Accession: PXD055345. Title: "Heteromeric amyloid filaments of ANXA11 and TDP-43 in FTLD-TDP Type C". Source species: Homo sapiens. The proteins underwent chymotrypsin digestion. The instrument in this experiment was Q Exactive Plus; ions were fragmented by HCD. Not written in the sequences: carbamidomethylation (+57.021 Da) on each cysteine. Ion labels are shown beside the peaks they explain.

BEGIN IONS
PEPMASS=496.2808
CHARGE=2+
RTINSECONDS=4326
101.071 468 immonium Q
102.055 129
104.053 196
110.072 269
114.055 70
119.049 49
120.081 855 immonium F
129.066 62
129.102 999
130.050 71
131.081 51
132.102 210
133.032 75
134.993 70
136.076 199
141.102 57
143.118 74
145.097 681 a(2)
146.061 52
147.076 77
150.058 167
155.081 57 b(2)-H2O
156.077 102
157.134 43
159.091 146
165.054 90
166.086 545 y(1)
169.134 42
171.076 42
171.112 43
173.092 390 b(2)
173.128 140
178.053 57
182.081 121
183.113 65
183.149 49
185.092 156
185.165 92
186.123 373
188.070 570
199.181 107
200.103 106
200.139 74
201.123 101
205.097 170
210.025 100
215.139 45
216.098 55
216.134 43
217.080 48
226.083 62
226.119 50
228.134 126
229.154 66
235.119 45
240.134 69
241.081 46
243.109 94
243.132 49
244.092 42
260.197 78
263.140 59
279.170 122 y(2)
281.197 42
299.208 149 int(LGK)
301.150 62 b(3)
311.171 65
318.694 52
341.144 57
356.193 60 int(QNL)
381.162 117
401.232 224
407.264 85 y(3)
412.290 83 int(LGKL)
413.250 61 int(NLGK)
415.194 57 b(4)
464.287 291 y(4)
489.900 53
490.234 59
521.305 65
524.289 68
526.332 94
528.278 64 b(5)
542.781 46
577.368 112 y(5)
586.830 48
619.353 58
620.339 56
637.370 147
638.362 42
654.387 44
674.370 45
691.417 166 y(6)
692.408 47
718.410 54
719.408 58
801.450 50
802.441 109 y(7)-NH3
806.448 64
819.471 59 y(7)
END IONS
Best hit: TAQNLGKLF
ID confidence: 0.99
Alternatives: none found
Calculated mass: 990.5498 Da
Mass error: -2.8 ppm
Explained intensity: 35%
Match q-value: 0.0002
Measured neutral mass: 990.547 Da
Stretches of unproven order: T1-A2